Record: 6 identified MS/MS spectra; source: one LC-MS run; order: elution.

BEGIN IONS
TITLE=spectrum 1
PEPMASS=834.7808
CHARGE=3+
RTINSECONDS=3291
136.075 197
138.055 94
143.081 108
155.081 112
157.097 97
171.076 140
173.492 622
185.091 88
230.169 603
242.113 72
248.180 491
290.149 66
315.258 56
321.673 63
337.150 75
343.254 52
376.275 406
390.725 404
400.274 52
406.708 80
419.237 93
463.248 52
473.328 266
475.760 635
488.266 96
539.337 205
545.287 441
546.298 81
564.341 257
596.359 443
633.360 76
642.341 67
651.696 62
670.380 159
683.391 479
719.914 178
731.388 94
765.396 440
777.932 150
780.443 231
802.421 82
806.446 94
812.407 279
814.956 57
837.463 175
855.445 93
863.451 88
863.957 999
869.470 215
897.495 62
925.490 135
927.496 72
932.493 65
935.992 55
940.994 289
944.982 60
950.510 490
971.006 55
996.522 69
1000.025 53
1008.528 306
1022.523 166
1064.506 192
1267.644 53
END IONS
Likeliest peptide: [TMT6plex]-IGYSDPSDVPDK[TMT6plex]HC[Carbamidomethyl]PK[TMT6plex]
Posterior probability: 0.99
Modifications: a TMT 6/10/11-plex tag on the N-terminus, a TMT 6/10/11-plex tag on K12, carbamidomethylation on C14 and a TMT 6/10/11-plex tag on K16; Intensity explained: 25%
Fragment ions: 136.075: Imm-Y, 230.169: whole tag, 315.258: a1, 343.254: b1, 376.275: y1, 400.274: b2, 473.328: y2, 564.341: y5(2+), 633.360: y3, 670.380: y7(2+), 719.914: y8(2+), 765.396: b5, 869.470: y11(2+), 1064.506: b8

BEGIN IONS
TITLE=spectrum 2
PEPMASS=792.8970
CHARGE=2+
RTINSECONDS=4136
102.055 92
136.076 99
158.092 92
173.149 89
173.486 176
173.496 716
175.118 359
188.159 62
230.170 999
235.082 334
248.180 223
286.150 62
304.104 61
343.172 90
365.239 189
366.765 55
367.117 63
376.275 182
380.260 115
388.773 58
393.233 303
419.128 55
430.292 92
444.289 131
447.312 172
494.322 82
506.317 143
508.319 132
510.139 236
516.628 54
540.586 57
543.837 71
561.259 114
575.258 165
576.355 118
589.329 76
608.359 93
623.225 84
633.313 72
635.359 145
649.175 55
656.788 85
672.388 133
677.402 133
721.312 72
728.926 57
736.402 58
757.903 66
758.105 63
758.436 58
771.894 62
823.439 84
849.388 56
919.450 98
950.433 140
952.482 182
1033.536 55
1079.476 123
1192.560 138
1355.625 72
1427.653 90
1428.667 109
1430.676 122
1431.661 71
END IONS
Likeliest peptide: [TMT6plex]-YIETSELC[Carbamidomethyl]GGAR
Posterior probability: 0.99
Modifications: a TMT 6/10/11-plex tag on the N-terminus and carbamidomethylation on C8; Intensity explained: 39%
Fragment ions: 102.055: Imm-E, 136.076: Imm-Y, 158.092: y1-NH3, 175.118: y1, 230.170: whole tag, 286.150: y3-NH3, 343.172: y4-NH3, 365.239: a1, 393.233: b1, 506.317: b2, 633.313: y6, 635.359: b3, 736.402: b4, 823.439: b5, 849.388: y8, 950.433: y9, 952.482: b6, 1079.476: y10, 1192.560: y11

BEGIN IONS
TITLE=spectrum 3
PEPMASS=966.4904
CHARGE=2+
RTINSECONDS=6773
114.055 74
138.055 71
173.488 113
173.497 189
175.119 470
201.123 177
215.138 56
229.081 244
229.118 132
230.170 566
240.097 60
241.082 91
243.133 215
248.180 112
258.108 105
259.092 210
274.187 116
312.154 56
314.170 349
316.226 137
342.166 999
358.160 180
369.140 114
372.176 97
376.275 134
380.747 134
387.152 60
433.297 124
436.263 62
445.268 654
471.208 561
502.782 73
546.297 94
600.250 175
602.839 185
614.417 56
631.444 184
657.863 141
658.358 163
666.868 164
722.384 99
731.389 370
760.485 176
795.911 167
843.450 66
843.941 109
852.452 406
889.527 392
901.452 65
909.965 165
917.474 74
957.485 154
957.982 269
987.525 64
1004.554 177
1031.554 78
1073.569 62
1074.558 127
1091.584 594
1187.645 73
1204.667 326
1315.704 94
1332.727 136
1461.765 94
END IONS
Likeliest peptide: [Acetyl]-ADLEEQLSDEEK[TMT6plex]VR
Posterior probability: 0.99
Modifications: acetylation on the N-terminus and a TMT 6/10/11-plex tag on K12; Intensity explained: 84%
Fragment ions: 114.055: b1, 175.119: y1, 201.123: internal LS, 215.138: internal LE-CO, 229.081: b2, 229.118: internal DL, 230.170: whole tag, 240.097: internal EQ-H2O, 241.082: internal EE-H2O, 243.133: internal LE, 258.108: internal EQ, 259.092: internal EE, 274.187: y2, 314.170: a3, 342.166: b3, 358.160: internal DLE, 369.140: internal EEQ-H2O, 372.176: internal LEE, 387.152: internal EEQ, 471.208: b4, 546.297: y7(2+), 600.250: b5, 602.839: y8(2+), 614.417: y3-NH3, 631.444: y3, 657.863: y9-H2O(2+), 658.358: y9-NH3(2+), 666.868: y9(2+), 722.384: y10-H2O(2+), 731.389: y10(2+), 760.485: y4, 795.911: y11(2+), 843.450: y12-H2O(2+), 843.941: y12-NH3(2+), 852.452: y12(2+), 889.527: y5, 901.452: y13-NH3(2+), 909.965: y13(2+), 957.485: prec-H2O(2+), 957.982: prec-NH3(2+), 987.525: y6-NH3, 1004.554: y6, 1073.569: y7-H2O, 1074.558: y7-NH3, 1091.584: y7, 1187.645: y8-NH3, 1204.667: y8, 1315.704: y9-NH3, 1332.727: y9, 1461.765: y10

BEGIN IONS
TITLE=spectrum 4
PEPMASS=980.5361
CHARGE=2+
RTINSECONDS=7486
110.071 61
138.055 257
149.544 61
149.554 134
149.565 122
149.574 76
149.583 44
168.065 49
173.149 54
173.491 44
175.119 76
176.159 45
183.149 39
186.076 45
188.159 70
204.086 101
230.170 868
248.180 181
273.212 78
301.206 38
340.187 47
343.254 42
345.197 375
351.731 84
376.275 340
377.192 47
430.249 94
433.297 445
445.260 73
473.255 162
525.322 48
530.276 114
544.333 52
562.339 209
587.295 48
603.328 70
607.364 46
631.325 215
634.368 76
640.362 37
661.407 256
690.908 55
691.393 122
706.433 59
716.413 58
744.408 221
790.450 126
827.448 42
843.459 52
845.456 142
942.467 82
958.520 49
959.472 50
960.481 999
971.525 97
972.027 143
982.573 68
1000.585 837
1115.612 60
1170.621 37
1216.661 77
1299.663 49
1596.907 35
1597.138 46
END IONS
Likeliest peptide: [TMT6plex]-DQGTLTDPLEVEGK[TMT6plex]
Posterior probability: 0.99
Modifications: a TMT 6/10/11-plex tag on the N-terminus and a TMT 6/10/11-plex tag on K14; Intensity explained: 71%
Fragment ions: 230.170: whole tag, 340.187: internal PLE, 345.197: b1, 376.275: y1, 433.297: y2, 445.260: a2, 473.255: b2, 530.276: b3, 544.333: y3-H2O, 562.339: y3, 603.328: a4, 631.325: b4, 661.407: y4, 716.413: a5, 744.408: b5, 790.450: y5, 827.448: b6-H2O, 845.456: b6, 942.467: b7-H2O, 960.481: b7, 971.525: prec-H2O(2+), 972.027: prec-NH3(2+), 982.573: y7-H2O, 1000.585: y7, 1115.612: y8, 1170.621: b9, 1216.661: y9, 1299.663: b10

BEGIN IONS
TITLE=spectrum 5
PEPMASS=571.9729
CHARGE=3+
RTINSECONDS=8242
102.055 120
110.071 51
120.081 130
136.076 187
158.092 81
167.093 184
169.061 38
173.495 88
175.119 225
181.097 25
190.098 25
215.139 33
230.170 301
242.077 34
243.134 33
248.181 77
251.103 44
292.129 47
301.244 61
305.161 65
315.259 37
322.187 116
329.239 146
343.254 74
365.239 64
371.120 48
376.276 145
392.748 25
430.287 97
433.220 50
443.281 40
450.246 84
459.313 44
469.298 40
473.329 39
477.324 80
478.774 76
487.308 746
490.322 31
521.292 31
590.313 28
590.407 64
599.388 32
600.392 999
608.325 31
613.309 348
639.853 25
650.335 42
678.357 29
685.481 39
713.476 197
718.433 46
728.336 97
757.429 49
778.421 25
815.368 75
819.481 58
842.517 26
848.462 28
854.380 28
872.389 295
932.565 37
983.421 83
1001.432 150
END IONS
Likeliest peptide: [TMT6plex]-VTGLIEGSDYQFR
Posterior probability: 0.99
Modifications: a TMT 6/10/11-plex tag on the N-terminus; Intensity explained: 74%
Fragment ions: 102.055: Imm-E, 120.081: Imm-F, 136.076: Imm-Y, 158.092: y1-NH3, 175.119: y1, 215.139: internal IE-CO, 230.170: whole tag, 243.134: internal IE, 292.129: internal YQ, 301.244: a1, 305.161: y2-NH3, 322.187: y2, 329.239: b1, 430.287: b2, 433.220: y3-NH3, 450.246: y3, 459.313: a3, 469.298: b3-H2O, 487.308: b3, 600.392: b4, 613.309: y4, 685.481: a5, 713.476: b5, 728.336: y5, 815.368: y6, 842.517: b6, 854.380: y7-H2O, 872.389: y7, 983.421: y8-H2O, 1001.432: y8

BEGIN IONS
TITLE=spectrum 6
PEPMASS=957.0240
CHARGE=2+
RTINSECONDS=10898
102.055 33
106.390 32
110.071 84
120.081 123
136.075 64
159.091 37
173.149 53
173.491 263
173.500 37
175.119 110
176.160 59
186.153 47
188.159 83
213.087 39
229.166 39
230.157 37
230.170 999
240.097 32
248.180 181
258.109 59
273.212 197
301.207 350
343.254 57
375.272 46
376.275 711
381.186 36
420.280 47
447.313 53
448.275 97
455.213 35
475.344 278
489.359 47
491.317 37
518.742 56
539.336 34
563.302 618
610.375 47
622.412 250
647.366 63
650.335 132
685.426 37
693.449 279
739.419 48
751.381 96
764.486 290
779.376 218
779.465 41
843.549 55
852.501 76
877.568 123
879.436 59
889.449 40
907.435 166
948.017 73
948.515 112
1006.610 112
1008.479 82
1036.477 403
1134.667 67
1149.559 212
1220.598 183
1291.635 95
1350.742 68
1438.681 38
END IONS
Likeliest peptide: [TMT6plex]-AFDSEQEIAAFVK[TMT6plex]
Posterior probability: 0.99
Modifications: a TMT 6/10/11-plex tag on the N-terminus and a TMT 6/10/11-plex tag on K13; Intensity explained: 77%
Fragment ions: 102.055: Imm-E, 120.081: Imm-F, 230.170: whole tag, 240.097: internal EQ-H2O, 258.109: internal EQ, 273.212: a1, 301.207: b1, 376.275: y1, 420.280: a2, 448.275: b2, 475.344: y2, 563.302: b3, 622.412: y3, 650.335: b4, 693.449: y4, 751.381: a5, 764.486: y5, 779.376: b5, 877.568: y6, 879.436: a6, 907.435: b6, 948.017: prec-H2O(2+), 948.515: prec-NH3(2+), 1006.610: y7, 1008.479: a7, 1036.477: b7, 1134.667: y8, 1149.559: b8, 1220.598: b9, 1291.635: b10, 1350.742: y10

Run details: The biological source of the sample is Sus scrofa domesticus. Protease for the digest: trypsin. Fragmentation by HCD; spectra measured on Orbitrap Fusion.